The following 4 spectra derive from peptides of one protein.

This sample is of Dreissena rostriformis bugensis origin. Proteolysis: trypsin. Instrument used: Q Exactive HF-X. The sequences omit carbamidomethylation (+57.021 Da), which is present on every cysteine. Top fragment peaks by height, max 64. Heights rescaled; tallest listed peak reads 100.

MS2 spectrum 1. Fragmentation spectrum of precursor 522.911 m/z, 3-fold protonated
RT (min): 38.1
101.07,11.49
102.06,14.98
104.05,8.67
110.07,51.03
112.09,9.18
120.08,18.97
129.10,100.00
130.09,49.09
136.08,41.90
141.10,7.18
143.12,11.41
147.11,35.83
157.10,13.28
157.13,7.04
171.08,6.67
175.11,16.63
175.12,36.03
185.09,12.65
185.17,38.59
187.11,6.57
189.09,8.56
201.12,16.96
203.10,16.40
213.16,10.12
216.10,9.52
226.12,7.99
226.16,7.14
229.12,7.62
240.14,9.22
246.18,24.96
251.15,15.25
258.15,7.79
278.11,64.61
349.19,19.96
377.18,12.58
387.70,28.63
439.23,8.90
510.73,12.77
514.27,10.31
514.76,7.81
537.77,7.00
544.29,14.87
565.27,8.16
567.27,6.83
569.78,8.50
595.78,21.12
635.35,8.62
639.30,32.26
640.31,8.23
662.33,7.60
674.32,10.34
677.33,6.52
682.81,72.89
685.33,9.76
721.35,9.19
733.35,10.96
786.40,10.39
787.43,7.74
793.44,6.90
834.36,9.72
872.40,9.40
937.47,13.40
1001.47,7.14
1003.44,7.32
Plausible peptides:
1) TTSSGIMDNEEARR [near certain]
Marked peaks: 682.81 -> y12++, 175.12 -> y1, 639.30 -> y11++, 387.70 -> y6++, 595.78 -> y10++, 175.11 -> a2, 203.10 -> b2, 102.06 -> immonium E, 510.73 -> y8++, 185.09 -> b2-H2O, 733.35 -> y13++, 514.27 -> y4-NH3, 240.14 -> int(SGI-H2O), 112.09 -> immonium R-NH3, 104.05 -> immonium M, 258.15 -> int(SGI), 1003.44 -> y8-NH3, 567.27 -> y9++

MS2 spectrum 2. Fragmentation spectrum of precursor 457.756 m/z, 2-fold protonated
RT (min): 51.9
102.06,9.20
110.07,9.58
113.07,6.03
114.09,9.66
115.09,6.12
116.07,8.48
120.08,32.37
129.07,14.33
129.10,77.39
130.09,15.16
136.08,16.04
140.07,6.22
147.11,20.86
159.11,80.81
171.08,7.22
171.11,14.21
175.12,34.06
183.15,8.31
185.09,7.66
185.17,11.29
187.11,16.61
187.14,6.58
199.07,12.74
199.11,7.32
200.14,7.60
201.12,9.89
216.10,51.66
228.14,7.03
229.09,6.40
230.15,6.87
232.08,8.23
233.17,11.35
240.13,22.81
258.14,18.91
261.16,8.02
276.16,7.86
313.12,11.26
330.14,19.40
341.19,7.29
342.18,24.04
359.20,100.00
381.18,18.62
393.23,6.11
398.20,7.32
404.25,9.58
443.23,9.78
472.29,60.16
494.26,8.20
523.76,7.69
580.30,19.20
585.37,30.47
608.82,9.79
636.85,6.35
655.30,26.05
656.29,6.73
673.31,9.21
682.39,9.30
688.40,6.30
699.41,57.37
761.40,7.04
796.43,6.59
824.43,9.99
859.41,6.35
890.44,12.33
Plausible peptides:
1) TNNLLPSR [near certain]
Marked peaks: 359.20 -> y3, 472.29 -> y4, 699.41 -> y6, 216.10 -> b2, 175.12 -> y1, 585.37 -> y5, 342.18 -> y3-NH3, 330.14 -> b3, 199.07 -> b2-NH3, 313.12 -> b3-NH3, 443.23 -> b4, 682.39 -> y6-NH3, 228.14 -> y4-NH3++, 796.43 -> y7-NH3

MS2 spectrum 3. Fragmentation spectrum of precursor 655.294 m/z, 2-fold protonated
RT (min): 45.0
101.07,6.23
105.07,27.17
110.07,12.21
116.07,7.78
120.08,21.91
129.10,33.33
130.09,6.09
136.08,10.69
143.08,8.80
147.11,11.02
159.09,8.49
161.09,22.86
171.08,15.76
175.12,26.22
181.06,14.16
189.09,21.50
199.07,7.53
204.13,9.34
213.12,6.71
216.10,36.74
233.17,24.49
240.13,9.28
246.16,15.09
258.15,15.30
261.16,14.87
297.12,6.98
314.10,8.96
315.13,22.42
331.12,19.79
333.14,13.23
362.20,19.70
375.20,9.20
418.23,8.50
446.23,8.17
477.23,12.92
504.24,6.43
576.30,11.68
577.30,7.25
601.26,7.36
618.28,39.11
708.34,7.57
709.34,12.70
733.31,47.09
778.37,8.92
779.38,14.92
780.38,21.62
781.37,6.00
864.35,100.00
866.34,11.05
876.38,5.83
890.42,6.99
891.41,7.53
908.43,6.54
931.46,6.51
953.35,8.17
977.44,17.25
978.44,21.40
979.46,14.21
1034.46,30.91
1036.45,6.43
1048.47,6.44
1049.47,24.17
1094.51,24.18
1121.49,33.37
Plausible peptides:
1) TSSGIMDNEEAR [very likely]
Marked peaks: 864.35 -> y7, 733.31 -> y6, 618.28 -> y5, 1121.49 -> y10, 1034.46 -> y9, 175.12 -> y1, 161.09 -> a2, 315.13 -> b4-H2O, 189.09 -> b2, 977.44 -> y8, 171.08 -> b2-H2O, 258.15 -> int(SGI), 246.16 -> y2, 333.14 -> b4, 240.13 -> int(SGI-H2O), 375.20 -> y3, 601.26 -> y5-NH3, 504.24 -> y4

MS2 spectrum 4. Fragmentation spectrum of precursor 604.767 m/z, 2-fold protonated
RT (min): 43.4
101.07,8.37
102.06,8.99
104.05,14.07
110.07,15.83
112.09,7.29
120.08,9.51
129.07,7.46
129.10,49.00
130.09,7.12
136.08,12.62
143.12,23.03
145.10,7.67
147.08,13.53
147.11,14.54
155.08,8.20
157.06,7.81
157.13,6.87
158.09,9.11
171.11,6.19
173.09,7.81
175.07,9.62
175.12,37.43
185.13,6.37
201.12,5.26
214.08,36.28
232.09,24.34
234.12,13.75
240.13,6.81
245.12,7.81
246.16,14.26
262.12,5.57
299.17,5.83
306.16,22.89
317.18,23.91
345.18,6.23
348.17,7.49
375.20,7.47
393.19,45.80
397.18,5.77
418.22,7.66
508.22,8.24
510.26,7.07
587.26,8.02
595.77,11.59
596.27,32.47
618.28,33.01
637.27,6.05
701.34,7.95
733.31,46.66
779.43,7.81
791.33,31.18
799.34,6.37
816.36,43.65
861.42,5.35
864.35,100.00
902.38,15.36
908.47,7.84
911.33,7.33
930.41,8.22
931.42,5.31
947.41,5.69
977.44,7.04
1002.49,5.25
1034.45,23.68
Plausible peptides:
1) SSGIMDNEEAR [near certain]
Marked peaks: 864.35 -> y7, 733.31 -> y6, 175.12 -> y1, 214.08 -> b3-H2O, 618.28 -> y5, 232.09 -> b3, 317.18 -> a4, 1034.45 -> y9, 246.16 -> y2, 104.05 -> immonium M, 147.08 -> a2, 175.07 -> b2, 158.09 -> y1-NH3, 102.06 -> immonium E, 157.06 -> b2-H2O, 375.20 -> y3, 112.09 -> immonium R-NH3, 977.44 -> y8, 345.18 -> b4

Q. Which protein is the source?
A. 40S ribosomal protein S15a (DPMN_024297, A0A9D4LNM8, Dreissena polymorpha).

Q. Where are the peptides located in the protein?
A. TNNLLPSR (90-97), TTSSGIMDNEEARR (105-118), TSSGIMDNEEAR (106-117), SSGIMDNEEAR (107-117).

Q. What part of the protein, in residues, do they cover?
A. Of 130 residues, they cover 22 (17%).